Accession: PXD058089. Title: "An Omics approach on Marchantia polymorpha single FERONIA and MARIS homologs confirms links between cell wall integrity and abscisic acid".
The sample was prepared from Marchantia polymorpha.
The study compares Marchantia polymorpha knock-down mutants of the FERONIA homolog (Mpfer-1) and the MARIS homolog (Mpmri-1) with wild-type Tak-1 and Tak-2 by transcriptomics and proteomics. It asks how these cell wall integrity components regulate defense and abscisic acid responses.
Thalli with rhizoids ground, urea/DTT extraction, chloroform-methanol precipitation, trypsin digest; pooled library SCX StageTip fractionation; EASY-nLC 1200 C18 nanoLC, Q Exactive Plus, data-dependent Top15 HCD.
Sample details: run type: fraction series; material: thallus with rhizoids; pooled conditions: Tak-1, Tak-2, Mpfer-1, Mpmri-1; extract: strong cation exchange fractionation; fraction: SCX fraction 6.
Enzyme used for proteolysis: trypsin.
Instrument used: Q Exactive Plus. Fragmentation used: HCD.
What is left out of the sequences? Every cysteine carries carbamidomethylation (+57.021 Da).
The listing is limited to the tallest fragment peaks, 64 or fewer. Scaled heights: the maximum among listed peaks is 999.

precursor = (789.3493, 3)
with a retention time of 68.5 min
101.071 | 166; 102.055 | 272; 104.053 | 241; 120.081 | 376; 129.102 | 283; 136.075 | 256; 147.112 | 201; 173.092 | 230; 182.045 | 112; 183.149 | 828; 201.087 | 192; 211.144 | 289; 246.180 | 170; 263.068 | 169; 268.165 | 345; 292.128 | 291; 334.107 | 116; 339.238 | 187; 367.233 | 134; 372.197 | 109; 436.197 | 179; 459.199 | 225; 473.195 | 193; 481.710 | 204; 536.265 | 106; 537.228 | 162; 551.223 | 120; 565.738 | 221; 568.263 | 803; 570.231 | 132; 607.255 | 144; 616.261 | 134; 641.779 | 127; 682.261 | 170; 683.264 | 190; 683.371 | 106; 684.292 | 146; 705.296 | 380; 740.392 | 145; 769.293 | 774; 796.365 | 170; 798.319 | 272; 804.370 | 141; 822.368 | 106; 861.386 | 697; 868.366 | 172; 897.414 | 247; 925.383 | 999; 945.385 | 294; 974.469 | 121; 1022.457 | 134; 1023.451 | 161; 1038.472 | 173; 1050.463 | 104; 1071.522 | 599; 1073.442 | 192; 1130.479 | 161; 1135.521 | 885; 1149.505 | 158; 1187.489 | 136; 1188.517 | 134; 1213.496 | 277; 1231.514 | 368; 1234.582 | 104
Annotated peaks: 436.197 [y3 +NM(ox)R]; 551.223 [y4 +D]; 682.261 [y5 +M]; 769.293 [y6 +S]; 868.366 [y7 +V]; 925.383 [y8 +G]; 1038.472 [y9 +I]; 1135.521 [y10 +P]; 568.263 [y10^2]; 263.068 [b2 +DM(ox)]; 334.107 [b3 +A]; 570.231 [b5 +VH]; 798.319 [b8 +GGN]; 945.385 [b9 +F]; 473.195 [b9^2]; 1073.442 [b10 +Q]; 537.228 [b10^2]; 1130.479 [b11 +G]; 565.738 [b11^2]; 1231.514 [b12 +T]; 616.261 [b12^2]; 372.197 [y3-CH4SO]; 705.296 [y6-CH4SO]; 804.370 [y7-CH4SO]; 974.469 [y9-CH4SO]; 1071.522 [y10-CH4SO]; 536.265 [y10-CH4SO^2]; 861.386 [y16-H2O^2]; 1213.496 [b12-H2O]; 607.255 [b12-H2O^2]; 183.149 [int PI-CO]; 211.144 [int PI]; 268.165 [int PIG]; 367.233 [int PIGV]; 101.071 [Q immonium]; 104.053 [M immonium]; 120.081 [F immonium]
Peptide: DM(ox)AVHGGNFQGTPIGVSMDNM(ox)R - 0.99
Modified residues: oxidation on M2 and oxidation on M21
Chemical formula: C96H152N30O34S3
Calculated monoisotopic mass: 2365.0249 Da
Mass error: +0.5 ppm
Intensity explained: 71%
Cleavages seen: 15 of 21
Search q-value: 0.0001
Precursor neutral mass: 2365.026 Da